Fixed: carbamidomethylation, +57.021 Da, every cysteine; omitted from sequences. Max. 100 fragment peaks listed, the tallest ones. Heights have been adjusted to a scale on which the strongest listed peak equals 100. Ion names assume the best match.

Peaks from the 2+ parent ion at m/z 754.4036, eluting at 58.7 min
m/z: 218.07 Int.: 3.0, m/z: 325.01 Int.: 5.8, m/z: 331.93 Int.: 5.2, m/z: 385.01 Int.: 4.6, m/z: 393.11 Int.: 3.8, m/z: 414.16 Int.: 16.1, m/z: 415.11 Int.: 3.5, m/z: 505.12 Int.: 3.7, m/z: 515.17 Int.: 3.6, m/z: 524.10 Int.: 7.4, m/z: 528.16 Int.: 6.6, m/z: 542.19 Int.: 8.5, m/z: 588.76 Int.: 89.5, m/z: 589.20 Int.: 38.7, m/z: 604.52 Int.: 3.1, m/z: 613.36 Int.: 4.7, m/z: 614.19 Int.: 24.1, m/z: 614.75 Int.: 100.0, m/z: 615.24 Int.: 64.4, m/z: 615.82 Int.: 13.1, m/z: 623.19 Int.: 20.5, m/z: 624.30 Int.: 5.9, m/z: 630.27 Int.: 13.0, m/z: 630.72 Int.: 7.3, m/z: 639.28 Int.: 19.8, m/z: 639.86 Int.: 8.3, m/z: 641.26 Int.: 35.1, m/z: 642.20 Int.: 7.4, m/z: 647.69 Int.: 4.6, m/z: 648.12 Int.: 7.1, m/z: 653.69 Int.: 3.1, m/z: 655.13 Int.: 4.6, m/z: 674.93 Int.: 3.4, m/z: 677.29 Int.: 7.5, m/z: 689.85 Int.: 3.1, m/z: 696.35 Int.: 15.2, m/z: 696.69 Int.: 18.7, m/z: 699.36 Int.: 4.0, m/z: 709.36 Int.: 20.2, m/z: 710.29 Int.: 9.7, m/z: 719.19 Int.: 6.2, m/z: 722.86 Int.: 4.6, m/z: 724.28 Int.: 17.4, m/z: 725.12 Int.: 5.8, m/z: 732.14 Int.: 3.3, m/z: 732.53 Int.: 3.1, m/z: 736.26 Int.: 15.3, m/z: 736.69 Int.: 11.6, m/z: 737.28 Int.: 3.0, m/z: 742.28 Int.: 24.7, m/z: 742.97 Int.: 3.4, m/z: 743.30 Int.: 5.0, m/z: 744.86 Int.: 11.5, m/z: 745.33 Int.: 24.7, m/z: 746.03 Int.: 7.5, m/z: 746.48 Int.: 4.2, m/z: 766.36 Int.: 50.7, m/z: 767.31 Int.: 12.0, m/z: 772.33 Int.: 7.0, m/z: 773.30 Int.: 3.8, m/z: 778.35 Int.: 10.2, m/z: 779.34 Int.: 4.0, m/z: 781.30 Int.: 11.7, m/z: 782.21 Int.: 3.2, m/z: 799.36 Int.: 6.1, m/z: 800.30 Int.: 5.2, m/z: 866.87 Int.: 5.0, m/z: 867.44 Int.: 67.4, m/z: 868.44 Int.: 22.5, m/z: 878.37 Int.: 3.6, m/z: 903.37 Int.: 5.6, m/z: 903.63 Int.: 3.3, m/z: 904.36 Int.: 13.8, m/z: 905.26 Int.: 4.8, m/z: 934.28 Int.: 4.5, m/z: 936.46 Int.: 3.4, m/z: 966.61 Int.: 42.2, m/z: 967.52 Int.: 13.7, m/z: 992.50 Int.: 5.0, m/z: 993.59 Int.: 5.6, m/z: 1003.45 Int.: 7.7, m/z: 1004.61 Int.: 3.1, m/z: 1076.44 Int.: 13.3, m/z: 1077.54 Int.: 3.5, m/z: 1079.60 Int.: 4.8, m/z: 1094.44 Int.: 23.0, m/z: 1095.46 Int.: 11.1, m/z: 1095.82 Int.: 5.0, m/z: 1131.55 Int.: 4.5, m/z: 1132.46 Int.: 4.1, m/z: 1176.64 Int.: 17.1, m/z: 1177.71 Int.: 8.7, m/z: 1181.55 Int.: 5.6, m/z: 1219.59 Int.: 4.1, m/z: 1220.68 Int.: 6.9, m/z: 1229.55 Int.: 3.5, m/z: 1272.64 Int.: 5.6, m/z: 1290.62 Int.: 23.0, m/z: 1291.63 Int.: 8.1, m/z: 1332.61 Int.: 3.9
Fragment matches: 218.07 is y(2) +KA, 414.16 is y(4) +PV, 515.17 is y(5) +T, 709.36 is y(7) +PP, 766.36 is y(8) +G, 867.44 is y(9) +T, 966.61 is y(10) +V, 1079.60 is y(11) +I, 1176.64 is y(12) +P, 588.76 is y(12)^2+, 639.28 is y(13)^2+ +T, 542.19 is b(5), 641.26 is b(6) +V, 742.28 is b(7) +T, 799.36 is b(8) +G, 1094.44 is b(11) +PPT, 1290.62 is b(13) +PV, 630.27 is y(13)-H2O^2+, 524.10 is b(5)-H2O, 623.19 is b(6)-H2O, 724.28 is b(7)-H2O, 781.30 is b(8)-H2O, 878.37 is b(9)-H2O, 1076.44 is b(11)-H2O, 1272.64 is b(13)-H2O, 613.36 is a(6), 745.33 is parent-H2O^2+, 415.11 is y(4) iso1, 624.30 is b(6)-H2O iso1, 642.20 is b(6) iso1, 710.29 is y(7) iso1, 725.12 is b(7)-H2O iso1, 767.31 is y(8) iso1, 782.21 is b(8)-H2O iso1, 868.44 is y(9) iso1, 967.52 is y(10) iso1, 1077.54 is b(11)-H2O iso1, 1095.46 is b(11) iso1, 1177.71 is y(12) iso1, 1291.63 is b(13) iso1
Best hit: DDTPIVTGPPTPVKA, 99%
Chemical formula: C67H110N16O23
Monoisotopic mass: 1506.7930 Da
Precursor mass error: -0.2 ppm
Bonds covered: 10 of 14
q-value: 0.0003
Residues the ladder does not order: P12-V13, K14-A15

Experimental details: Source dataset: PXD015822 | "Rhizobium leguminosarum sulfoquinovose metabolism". Taxon: Rhizobium cf. leguminosarum. Recorded for this sample: material: whole cell lysate; treatment: sulfoquinovose. Enzymatic digestion was performed using trypsin. MS2 spectra: CID, acquired on LTQ Orbitrap Elite. Fragment masses are of low resolution, good to about 0.5 m/z.